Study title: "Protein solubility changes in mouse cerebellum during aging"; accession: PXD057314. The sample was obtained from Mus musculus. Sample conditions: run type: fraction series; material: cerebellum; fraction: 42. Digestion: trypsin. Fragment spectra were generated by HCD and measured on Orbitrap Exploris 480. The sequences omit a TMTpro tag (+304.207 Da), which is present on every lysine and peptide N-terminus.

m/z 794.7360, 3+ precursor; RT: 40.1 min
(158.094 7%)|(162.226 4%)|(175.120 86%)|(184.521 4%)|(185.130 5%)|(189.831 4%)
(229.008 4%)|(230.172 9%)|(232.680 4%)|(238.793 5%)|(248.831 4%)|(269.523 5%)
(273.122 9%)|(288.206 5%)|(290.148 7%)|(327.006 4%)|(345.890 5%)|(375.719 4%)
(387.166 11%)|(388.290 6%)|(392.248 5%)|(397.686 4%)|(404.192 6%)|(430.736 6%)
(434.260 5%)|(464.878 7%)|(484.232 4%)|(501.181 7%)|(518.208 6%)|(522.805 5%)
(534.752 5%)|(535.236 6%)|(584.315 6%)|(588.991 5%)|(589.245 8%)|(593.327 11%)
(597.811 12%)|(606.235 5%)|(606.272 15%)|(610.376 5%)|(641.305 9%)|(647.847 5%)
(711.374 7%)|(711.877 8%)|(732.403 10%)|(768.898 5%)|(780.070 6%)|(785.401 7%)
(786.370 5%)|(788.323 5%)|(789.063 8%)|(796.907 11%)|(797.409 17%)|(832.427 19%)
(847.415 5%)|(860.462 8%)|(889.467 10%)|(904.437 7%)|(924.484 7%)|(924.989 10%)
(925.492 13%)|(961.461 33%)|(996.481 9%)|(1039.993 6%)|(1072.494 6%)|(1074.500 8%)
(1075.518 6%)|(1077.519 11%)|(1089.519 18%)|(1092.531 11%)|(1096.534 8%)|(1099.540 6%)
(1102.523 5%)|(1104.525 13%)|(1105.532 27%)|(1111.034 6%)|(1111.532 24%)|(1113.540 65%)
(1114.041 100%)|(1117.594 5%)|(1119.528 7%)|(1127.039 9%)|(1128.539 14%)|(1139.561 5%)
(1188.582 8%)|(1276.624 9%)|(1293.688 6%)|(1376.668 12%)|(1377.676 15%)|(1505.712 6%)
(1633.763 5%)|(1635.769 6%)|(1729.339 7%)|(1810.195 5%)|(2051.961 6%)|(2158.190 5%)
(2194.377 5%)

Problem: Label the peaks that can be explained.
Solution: y1 = 175.120; y2 = 290.148; y3 = 404.192; y4 = 535.236; y5 = 606.272; y8 = 847.415; y9 = 904.437; y10 = 961.461; y11 = 1089.519; y12 = 1188.582; y14 = 1376.668; y15 = 1505.712; y16 = 1633.763; b1 = 392.248; b4 = 593.327; b9++ = 597.811; b10 = 1293.688; b11++ = 711.374; b14++ = 796.907; b15++ = 832.427; b17++ = 924.484; y1-NH3 = 158.094; y2-NH3 = 273.122; y3-NH3 = 387.166; y4-NH3 = 518.208; y5-NH3 = 589.245; y11-NH3 = 1072.494; b5-NH3 = 732.403; b6-NH3 = 860.462; b6-NH3++ = 430.736; prec-NH3+++ = 789.063; b11++ isotope = 711.877; b14++ isotope = 797.409; b17++ isotope = 924.989; b17++ 2nd isotope = 925.492; y14 isotope = 1377.676

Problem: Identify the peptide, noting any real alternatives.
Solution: SGGSRQETSVQGGGALAMNDR
Match probability: 0.99

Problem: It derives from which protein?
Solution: Inner nuclear membrane protein Man1 (Lemd3, Q9WU40), residues 308 to 328.

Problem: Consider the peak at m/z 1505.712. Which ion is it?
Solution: m/z 1505.712 corresponds to y15, i.e. the last 15 residues (ETSVQGGGALAMNDR), charge 1+.

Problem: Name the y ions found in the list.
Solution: y1, y2, y3, y4, y5, y8, y9, y10, y11, y12, y14, y15 and y16.

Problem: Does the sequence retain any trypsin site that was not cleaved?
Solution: 1; cleavage was missed after R5.